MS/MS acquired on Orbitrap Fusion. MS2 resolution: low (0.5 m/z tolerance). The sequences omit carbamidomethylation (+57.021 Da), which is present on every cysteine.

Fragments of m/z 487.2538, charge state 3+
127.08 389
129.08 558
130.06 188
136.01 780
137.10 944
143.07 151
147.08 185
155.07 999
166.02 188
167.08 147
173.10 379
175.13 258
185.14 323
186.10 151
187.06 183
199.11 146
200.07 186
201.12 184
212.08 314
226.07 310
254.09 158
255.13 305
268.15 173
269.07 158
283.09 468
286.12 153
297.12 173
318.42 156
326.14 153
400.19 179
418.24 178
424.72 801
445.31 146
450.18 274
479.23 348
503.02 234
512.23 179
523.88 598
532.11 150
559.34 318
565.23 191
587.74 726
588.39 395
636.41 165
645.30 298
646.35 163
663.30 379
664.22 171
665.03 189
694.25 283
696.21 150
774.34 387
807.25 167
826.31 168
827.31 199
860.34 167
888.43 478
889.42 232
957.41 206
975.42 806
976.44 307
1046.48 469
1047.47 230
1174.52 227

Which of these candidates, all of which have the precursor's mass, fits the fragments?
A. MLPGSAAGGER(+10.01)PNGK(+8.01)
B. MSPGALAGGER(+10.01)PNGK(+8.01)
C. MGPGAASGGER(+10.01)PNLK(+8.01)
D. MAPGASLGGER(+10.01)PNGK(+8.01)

Option C, MGPGAASGGER(+10.01)PNLK(+8.01). Matching the b and y ions to the spectrum gives 5 for A, 4 for B, 15 for C and 4 for D.

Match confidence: 99%
Ions assigned: 155.07 (y1), 268.15 (y2), 479.23 (y4), 645.30 (y5), 774.34 (y6), 888.43 (y8), 975.42 (y9), 1046.48 (y10), 523.88 (y10++), 559.34 (y11++), 1174.52 (y12), 587.74 (y12++), 636.41 (y13++), 424.72 (y13+++), 665.03 (y14++), 286.12 (b3), 137.10 (y1-H2O), 957.41 (y9-H2O), 646.35 (y5 iso1), 889.42 (y8 iso1), 976.44 (y9 iso1), 1047.47 (y10 iso1)